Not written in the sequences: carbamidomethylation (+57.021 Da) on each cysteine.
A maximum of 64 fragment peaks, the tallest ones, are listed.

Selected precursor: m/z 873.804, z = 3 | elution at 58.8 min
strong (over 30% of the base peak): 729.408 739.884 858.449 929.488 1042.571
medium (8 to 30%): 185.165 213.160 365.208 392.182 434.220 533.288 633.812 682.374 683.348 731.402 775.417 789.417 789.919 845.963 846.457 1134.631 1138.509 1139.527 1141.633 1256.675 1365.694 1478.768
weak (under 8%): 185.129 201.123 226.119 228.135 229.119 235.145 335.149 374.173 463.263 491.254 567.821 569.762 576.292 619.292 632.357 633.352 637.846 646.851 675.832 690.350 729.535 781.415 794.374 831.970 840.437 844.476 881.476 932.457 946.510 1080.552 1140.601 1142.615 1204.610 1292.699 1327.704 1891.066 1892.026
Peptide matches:
1. VIKPRPDVNDSAADVLAEPVVVCR (confidence 99%)
Modified residues: only the fixed ones | Elemental formula: C113H191N33O36S | Monoisotopic mass: 2618.3850 Da | Intensity explained: 76% | Source protein: Beta-alanyl-CoA:ammonia lyase (MXAN_4385, Q1D465) | Position in protein: 93-116 | Taxon: Myxococcus xanthus | Residues the ladder does not order: V1-I2, K3-D10, S11-A12, C23-R24
Ion assignments: 335.149 = y2 | 434.220 = y3 | 533.288 = y4 | 632.357 = y5 | 729.408 = y6 | 365.208 = y6 2+ | 858.449 = y7 | 929.488 = y8 | 1042.571 = y9 | 1141.633 = y10 | 1256.675 = y11 | 1327.704 = y12 | 213.160 = b2 | 1134.631 = b10 | 567.821 = b10 2+ | 1292.699 = b12 | 646.851 = b12 2+ | 682.374 = b13 2+ | 1478.768 = b14 | 739.884 = b14 2+ | 789.417 = b15 2+ | 845.963 = b16 2+ | 881.476 = b17 2+ | 840.437 = y7-H2O | 637.846 = b12-H2O 2+ | 185.165 = a2 | 185.129 = internal-LA | 789.919 = b15 2+ isotope | 846.457 = b16 2+ isotope

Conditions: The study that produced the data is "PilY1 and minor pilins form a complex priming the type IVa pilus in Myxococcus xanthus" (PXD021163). Species of origin: Myxococcus xanthus DK 1622. The sample: strain: DK1622 derivative. The protein sample was treated with trypsin for digestion. Acquisition instrument: Q Exactive.